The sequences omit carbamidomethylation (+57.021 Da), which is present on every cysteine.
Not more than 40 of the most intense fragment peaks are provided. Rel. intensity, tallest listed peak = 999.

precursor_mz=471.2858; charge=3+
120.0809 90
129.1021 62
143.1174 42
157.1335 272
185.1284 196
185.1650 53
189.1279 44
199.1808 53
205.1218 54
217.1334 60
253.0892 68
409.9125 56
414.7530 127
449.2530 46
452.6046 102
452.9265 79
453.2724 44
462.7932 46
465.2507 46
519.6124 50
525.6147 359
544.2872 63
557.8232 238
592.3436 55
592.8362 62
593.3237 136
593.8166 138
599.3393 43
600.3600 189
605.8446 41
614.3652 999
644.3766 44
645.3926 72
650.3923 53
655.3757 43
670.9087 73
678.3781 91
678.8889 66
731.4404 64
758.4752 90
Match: ALLCLTLKNPIR, 0.90
Mass error: -1.8 ppm | Explained intensity: 42% | Cleavages seen: 3 of 11 | Order not shown by the fragments: C4-R12
Peak identities:
120.0809 90 unassigned
129.1021 62 unassigned
143.1174 42 unassigned
157.1335 272 a2
185.1284 196 b2
185.1650 53 unassigned
189.1279 44 unassigned
199.1808 53 unassigned
205.1218 54 unassigned
217.1334 60 unassigned
253.0892 68 unassigned
409.9125 56 y10+++
414.7530 127 unassigned
449.2530 46 unassigned
452.6046 102 unassigned
452.9265 79 unassigned
453.2724 44 unassigned
462.7932 46 unassigned
465.2507 46 unassigned
519.6124 50 unassigned
525.6147 359 unassigned
544.2872 63 unassigned
557.8232 238 y9++
592.3436 55 unassigned
592.8362 62 unassigned
593.3237 136 unassigned
593.8166 138 unassigned
599.3393 43 unassigned
600.3600 189 unassigned
605.8446 41 y10-NH3++
614.3652 999 y10++
644.3766 44 unassigned
645.3926 72 unassigned
650.3923 53 unassigned
655.3757 43 unassigned
670.9087 73 y11++
678.3781 91 unassigned
678.8889 66 unassigned
731.4404 64 unassigned
758.4752 90 unassigned

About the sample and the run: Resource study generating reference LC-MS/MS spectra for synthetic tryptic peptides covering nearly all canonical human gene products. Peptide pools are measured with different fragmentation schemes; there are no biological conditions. Sample conditions: run type: standard. Fragmentation used: HCD. Origin: chemical peptide synthesis.